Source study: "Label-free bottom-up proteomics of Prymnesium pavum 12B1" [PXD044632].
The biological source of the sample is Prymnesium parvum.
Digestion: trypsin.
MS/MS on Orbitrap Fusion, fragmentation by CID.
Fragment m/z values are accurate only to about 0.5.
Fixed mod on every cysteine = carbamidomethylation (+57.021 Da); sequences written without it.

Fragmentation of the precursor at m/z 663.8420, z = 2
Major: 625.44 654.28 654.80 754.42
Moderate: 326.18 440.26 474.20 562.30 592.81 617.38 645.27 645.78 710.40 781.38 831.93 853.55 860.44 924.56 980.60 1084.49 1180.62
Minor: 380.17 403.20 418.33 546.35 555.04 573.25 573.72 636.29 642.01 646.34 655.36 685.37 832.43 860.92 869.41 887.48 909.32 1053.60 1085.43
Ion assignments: b_4 = 403.20, y_4 = 418.33, b_5 = 474.20, y_5 = 546.35, b_6 = 573.25, y_11++ = 592.81, y_6 = 617.38, precursor-H2O++ = 654.80, b_7 = 710.40, y_7 = 754.42, b_8 = 781.38, y_8 = 853.55, b_9 = 909.32, y_9 = 924.56, y_10 = 1053.60, b_12 = 1180.62
Top candidate: AAMEAVHAQTGLK
Est. probability: 0.99
Modifications: none | Explained intensity: 48% | Bonds covered: 9 of 12 | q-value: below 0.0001 | Source protein: Anoctamin transmembrane domain-containing protein (AB1Y20_013285, A0AB34INU6) | Position in protein: 52-64 | Species: Prymnesium parvum | Precursor neutral mass: 1325.669 Da | Order taken from the database: T10-L12